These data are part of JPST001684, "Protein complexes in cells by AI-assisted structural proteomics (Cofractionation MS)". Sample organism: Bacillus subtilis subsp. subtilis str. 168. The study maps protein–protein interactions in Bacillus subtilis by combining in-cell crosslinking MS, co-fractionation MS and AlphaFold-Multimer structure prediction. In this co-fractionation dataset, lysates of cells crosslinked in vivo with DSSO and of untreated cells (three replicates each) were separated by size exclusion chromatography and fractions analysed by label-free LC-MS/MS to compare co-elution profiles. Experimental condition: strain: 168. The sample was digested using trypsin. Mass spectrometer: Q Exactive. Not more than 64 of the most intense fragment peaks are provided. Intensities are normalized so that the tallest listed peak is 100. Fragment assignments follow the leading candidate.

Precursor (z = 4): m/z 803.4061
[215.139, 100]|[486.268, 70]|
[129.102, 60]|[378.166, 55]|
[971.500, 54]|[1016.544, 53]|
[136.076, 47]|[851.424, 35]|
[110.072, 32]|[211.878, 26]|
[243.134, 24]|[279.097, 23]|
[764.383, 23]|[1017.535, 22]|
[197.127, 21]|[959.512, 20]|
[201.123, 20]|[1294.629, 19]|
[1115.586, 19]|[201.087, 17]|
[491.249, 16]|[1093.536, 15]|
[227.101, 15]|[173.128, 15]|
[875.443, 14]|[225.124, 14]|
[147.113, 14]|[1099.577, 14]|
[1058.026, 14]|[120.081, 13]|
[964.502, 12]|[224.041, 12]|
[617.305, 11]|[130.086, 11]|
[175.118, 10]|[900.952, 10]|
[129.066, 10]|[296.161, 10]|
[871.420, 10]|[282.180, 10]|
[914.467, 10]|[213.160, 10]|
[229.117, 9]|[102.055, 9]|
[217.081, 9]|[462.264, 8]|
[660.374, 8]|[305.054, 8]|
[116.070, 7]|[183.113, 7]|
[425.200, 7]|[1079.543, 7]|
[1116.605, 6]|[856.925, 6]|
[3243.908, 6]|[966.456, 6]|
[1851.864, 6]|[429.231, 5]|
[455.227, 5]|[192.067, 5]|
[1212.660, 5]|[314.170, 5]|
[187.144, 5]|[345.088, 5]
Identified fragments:
m/z 147.113: y1
m/z 486.268: y5
m/z 617.305: y6
m/z 914.467: y9
m/z 971.500: y10
m/z 1099.577: y11
m/z 1212.660: y12
m/z 856.925: y18++
m/z 875.443: y27+++
m/z 243.134: b2
m/z 314.170: b3
m/z 871.420: b18++
m/z 129.102: y1-H2O
m/z 130.086: y1-NH3
m/z 225.124: b2-H2O
m/z 296.161: b3-H2O
m/z 425.200: b4-H2O
m/z 966.456: b9-H2O
m/z 1079.543: b10-H2O
m/z 1294.629: b13-H2O
m/z 102.055: a1
m/z 215.139: a2
m/z 129.066: internal GA
m/z 173.128: internal SI-CO
m/z 183.113: internal SI-H2O
m/z 201.087: internal AE
m/z 201.123: internal SI
m/z 217.081: internal ES
m/z 110.072: immonium H
m/z 120.081: immonium F
Putative peptide: ELAESGIHFIGTGVSGGEEGALKGPSIMPGGQK (confidence 0.90)
Modifications: none
Precursor mass error: -2.3 ppm
Order not fixed by the main ion series: E1-L2, E4-G6, I7-S15, G16-E18, E19-A21, P25-I27, P29-Q32